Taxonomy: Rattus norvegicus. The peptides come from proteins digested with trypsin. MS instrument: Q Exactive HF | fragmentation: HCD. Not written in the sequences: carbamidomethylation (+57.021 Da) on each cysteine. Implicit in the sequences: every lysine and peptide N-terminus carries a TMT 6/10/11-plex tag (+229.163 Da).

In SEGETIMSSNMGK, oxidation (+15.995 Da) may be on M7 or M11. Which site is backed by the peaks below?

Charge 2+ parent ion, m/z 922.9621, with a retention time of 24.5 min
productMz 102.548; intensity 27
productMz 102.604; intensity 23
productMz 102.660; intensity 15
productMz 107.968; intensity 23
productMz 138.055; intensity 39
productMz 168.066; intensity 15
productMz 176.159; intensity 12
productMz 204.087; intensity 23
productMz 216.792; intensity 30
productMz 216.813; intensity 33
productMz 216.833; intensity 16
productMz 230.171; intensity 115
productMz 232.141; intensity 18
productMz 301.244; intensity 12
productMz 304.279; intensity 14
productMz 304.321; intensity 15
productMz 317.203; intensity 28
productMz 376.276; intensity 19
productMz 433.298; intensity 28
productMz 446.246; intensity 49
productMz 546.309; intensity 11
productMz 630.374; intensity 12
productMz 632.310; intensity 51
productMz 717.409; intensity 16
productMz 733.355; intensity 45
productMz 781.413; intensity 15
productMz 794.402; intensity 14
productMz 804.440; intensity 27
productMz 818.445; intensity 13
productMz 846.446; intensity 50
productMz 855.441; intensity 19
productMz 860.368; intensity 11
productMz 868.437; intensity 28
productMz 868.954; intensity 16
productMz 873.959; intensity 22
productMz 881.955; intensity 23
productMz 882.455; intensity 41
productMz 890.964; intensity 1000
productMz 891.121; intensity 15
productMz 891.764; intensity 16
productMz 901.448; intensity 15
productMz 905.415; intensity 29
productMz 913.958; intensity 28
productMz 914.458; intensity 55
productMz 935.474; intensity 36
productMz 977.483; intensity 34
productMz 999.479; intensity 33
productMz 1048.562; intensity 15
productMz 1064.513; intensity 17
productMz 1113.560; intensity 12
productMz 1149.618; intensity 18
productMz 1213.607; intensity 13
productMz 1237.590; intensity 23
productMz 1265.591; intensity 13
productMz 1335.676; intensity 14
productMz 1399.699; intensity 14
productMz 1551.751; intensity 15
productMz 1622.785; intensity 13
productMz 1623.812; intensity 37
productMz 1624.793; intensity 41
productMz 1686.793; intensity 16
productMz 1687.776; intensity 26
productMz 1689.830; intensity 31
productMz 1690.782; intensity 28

With the modification on M11 there is a fit to y6+ at 868.437, b7+ at 977.483 and b8+ at 1064.513; with it on M7 there is not. The position is M11, as in SEGETIMSSNM[+15.9949]GK.

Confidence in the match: very high
Ion assignments:
376.276	y1+
433.298	y2+
781.413	y5+
868.437	y6+
999.479	y7+
1213.607	y9+
317.203	b1+
446.246	b2+
632.310	b4+
733.355	b5+
846.446	b6+
977.483	b7+
1064.513	b8+
1265.591	b10+
630.374	y4-CH4SO+
717.409	y5-CH4SO+
804.440	y6-CH4SO+
1048.562	y8-CH4SO+
1149.618	y9-CH4SO+
1335.676	y11-CH4SO+
818.445	a6+
1237.590	a10+
890.964	precursor-CH4SO++
913.958	precursor-H2O++
230.171	whole tag
914.458	precursor-H2O++ 13C